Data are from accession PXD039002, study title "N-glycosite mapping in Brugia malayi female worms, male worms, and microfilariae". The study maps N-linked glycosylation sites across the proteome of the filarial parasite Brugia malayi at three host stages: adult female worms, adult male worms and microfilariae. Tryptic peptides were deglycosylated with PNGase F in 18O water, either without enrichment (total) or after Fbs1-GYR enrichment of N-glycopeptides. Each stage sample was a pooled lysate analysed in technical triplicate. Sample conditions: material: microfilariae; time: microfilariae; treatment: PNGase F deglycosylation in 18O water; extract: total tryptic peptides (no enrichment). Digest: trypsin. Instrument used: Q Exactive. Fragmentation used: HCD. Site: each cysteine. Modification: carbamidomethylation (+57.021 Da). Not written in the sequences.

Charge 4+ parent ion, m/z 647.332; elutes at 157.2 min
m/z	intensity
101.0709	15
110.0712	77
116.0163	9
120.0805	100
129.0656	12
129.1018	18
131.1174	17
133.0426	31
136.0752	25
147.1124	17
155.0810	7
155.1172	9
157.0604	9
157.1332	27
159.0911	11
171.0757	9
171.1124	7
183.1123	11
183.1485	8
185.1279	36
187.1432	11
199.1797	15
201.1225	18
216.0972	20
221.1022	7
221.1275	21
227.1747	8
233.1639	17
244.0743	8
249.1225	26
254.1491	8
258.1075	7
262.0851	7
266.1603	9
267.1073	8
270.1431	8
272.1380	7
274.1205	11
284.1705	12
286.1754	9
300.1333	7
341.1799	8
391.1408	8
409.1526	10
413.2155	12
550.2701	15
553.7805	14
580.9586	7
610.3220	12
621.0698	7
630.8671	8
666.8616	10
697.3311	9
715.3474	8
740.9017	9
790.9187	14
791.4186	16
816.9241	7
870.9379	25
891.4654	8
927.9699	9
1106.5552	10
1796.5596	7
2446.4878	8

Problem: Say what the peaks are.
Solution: 147.1124 (y1); 284.1705 (y2); 413.2155 (y3); 550.2701 (y4); 891.4654 (y7); 1106.5552 (y9); 553.7805 (y9 2+); 610.3220 (y10 2+); 666.8616 (y11 2+); 790.9187 (y13 2+); 870.9379 (y14 2+); 580.9586 (y14 3+); 185.1279 (b2); 129.1018 (y1-H2O); 266.1603 (y2-H2O); 715.3474 (b7-H2O); 157.1332 (a2); 183.1123 (internal-IS-H2O); 199.1797 (internal-LI-CO); 201.1225 (internal-IS); 216.0972 (internal-SQ); 221.1275 (internal-TF-CO); 227.1747 (internal-LI); 244.0743 (internal-CT-H2O); 249.1225 (internal-TF); 262.0851 (internal-CT); 267.1073 (internal-HE); 274.1205 (internal-LC); 391.1408 (internal-CTF-H2O); 409.1526 (internal-CTF); 101.0709 (imm. Q); 110.0712 (imm. H); 120.0805 (imm. F); 133.0426 (imm. C(cam)); 791.4186 (y13 2+ iso1)

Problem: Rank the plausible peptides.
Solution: LALCSSTICTFLISQLLDHEHK
Reliability: 99%

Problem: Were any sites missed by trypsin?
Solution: Zero missed sites.

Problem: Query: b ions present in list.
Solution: b2.